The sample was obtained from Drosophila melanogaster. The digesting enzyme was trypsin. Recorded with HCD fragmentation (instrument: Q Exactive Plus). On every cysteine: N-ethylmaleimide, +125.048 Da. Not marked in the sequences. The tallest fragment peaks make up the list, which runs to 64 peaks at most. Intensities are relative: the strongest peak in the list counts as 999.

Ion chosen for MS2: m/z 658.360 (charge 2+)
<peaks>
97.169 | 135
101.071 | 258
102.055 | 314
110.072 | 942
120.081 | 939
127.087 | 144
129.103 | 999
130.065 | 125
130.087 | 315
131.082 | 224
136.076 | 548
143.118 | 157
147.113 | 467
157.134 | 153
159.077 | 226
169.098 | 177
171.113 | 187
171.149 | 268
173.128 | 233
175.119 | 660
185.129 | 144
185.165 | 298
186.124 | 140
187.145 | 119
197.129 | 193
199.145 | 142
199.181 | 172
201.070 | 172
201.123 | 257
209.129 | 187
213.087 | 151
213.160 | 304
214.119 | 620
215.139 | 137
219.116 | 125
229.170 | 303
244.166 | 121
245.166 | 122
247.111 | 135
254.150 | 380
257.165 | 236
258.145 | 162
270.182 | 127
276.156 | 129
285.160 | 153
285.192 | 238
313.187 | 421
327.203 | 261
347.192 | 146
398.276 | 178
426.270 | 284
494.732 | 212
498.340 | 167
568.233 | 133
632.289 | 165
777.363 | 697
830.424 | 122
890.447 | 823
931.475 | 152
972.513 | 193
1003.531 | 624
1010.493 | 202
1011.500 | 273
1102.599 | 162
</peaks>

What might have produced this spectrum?
GGVVLISDEVAEK - 0.99

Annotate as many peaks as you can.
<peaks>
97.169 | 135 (n/a)
101.071 | 258 (n/a)
102.055 | 314 (immonium E)
110.072 | 942 (n/a)
120.081 | 939 (n/a)
127.087 | 144 (n/a)
129.103 | 999 (y1-18)
130.065 | 125 (n/a)
130.087 | 315 (y1-17)
131.082 | 224 (n/a)
136.076 | 548 (n/a)
143.118 | 157 (n/a)
147.113 | 467 (y1)
157.134 | 153 (n/a)
159.077 | 226 (n/a)
169.098 | 177 (n/a)
171.113 | 187 (n/a)
171.149 | 268 (n/a)
173.128 | 233 (n/a)
175.119 | 660 (n/a)
185.129 | 144 (n/a)
185.165 | 298 (n/a)
186.124 | 140 (a3)
187.145 | 119 (n/a)
197.129 | 193 (n/a)
199.145 | 142 (n/a)
199.181 | 172 (n/a)
201.070 | 172 (n/a)
201.123 | 257 (n/a)
209.129 | 187 (n/a)
213.087 | 151 (n/a)
213.160 | 304 (n/a)
214.119 | 620 (b3)
215.139 | 137 (n/a)
219.116 | 125 (n/a)
229.170 | 303 (n/a)
244.166 | 121 (n/a)
245.166 | 122 (n/a)
247.111 | 135 (n/a)
254.150 | 380 (n/a)
257.165 | 236 (n/a)
258.145 | 162 (y2-18)
270.182 | 127 (n/a)
276.156 | 129 (y2)
285.160 | 153 (n/a)
285.192 | 238 (a4)
313.187 | 421 (b4)
327.203 | 261 (n/a)
347.192 | 146 (y3)
398.276 | 178 (a5)
426.270 | 284 (b5)
494.732 | 212 (n/a)
498.340 | 167 (n/a)
568.233 | 133 (n/a)
632.289 | 165 (n/a)
777.363 | 697 (y7)
830.424 | 122 (n/a)
890.447 | 823 (y8)
931.475 | 152 (n/a)
972.513 | 193 (n/a)
1003.531 | 624 (y9)
1010.493 | 202 (n/a)
1011.500 | 273 (n/a)
1102.599 | 162 (y10)
</peaks>